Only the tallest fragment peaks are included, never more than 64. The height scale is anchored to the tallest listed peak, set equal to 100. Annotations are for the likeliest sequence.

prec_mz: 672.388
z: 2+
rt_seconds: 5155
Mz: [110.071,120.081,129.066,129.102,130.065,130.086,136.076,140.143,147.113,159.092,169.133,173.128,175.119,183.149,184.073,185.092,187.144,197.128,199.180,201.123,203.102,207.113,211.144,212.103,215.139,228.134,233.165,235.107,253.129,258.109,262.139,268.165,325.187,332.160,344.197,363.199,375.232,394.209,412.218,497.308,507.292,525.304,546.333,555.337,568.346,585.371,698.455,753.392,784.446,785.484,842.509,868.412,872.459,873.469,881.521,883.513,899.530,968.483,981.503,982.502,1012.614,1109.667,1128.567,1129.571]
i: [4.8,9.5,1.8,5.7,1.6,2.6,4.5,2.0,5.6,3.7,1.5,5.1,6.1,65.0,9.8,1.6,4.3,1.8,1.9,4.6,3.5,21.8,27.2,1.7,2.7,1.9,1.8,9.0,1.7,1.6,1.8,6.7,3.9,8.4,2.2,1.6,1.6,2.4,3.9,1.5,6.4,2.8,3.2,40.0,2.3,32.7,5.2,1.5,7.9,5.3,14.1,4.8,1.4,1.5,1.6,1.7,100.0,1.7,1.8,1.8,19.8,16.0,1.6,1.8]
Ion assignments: [(175.119, "y1 +R"), (375.232, "y3 +SL"), (585.371, "y5 +PL"), (698.455, "y6 +I"), (785.484, "y7 +S"), (842.509, "y8 +G"), (899.530, "y9 +G"), (1012.614, "y10 +I"), (1109.667, "y11 +P"), (555.337, "y11 2+"), (235.107, "b2 +SF"), (332.160, "b3 +P"), (568.346, "y5-NH3"), (881.521, "y9-H2O"), (546.333, "y11-H2O 2+"), (207.113, "a2"), (173.128, "int SI-CO"), (183.149, "int PI-CO"), (201.123, "int SI"), (211.144, "int PI"), (228.134, "int IGG"), (268.165, "int PIG"), (325.187, "int PIGG"), (412.218, "int PIGGS"), (525.304, "int PIGGSI"), (120.081, "immonium F")]
Peptide candidates:
#1 SFPIGGSIPLSLR (confidence 99%)
Modifications: none; Chemical formula: C62H102N16O17; Calculated monoisotopic mass: 1342.7609 Da; Cleavages seen: 9 of 12; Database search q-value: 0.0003; Protein: Thioredoxin binding protein TBP-2/VDUP1 (A0A0F7SEU7)

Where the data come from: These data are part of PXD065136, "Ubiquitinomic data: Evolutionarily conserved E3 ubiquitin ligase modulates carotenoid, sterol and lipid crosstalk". Sample source (organism): Phaffia rhodozyma. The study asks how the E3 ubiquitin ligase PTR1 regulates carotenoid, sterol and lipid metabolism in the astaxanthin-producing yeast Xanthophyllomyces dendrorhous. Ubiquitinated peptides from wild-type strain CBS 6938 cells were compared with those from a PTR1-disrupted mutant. Sample details: strain: CBS 6938; material: cells; time: 12 h culture; extract: K-ε-GG ubiquitin remnant peptide enrichment. Proteins were digested with trypsin. The peptide ions were fragmented by HCD; the mass spectrometer was Q Exactive HF-X.